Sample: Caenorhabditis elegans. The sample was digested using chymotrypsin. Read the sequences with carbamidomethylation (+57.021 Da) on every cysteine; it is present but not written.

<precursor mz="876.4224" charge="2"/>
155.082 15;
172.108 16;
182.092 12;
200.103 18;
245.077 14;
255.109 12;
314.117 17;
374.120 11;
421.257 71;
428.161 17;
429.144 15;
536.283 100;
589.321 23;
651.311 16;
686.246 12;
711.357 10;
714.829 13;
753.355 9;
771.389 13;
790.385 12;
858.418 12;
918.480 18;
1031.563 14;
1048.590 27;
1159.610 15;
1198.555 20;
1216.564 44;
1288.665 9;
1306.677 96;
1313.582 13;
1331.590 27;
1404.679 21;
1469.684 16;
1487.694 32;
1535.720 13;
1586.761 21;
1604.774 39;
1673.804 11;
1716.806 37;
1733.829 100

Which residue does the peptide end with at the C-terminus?
It is phenylalanine (F).

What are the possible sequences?
QAMDEEIKRDDRVF
Reliability: 99%

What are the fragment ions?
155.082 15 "unassigned";
172.108 16 "a2";
182.092 12 "b2-H2O";
200.103 18 "b2";
245.077 14 "int. DE";
255.109 12 "unassigned";
314.117 17 "b3-NH3";
374.120 11 "int. DEE";
421.257 71 "y3";
428.161 17 "b4-H2O";
429.144 15 "b4-NH3";
536.283 100 "y4";
589.321 23 "y9++";
651.311 16 "y5";
686.246 12 "b6-H2O";
711.357 10 "y11++";
714.829 13 "unassigned";
753.355 9 "unassigned";
771.389 13 "unassigned";
790.385 12 "y6-NH3";
858.418 12 "unassigned";
918.480 18 "y7-NH3";
1031.563 14 "y8-NH3";
1048.590 27 "y8";
1159.610 15 "unassigned";
1198.555 20 "b10-H2O";
1216.564 44 "b10";
1288.665 9 "y10-H2O";
1306.677 96 "y10";
1313.582 13 "b11-H2O";
1331.590 27 "b11";
1404.679 21 "y11-NH3";
1469.684 16 "b12-H2O";
1487.694 32 "b12";
1535.720 13 "y12-NH3";
1586.761 21 "b13";
1604.774 39 "unassigned";
1673.804 11 "unassigned";
1716.806 37 "unassigned";
1733.829 100 "unassigned"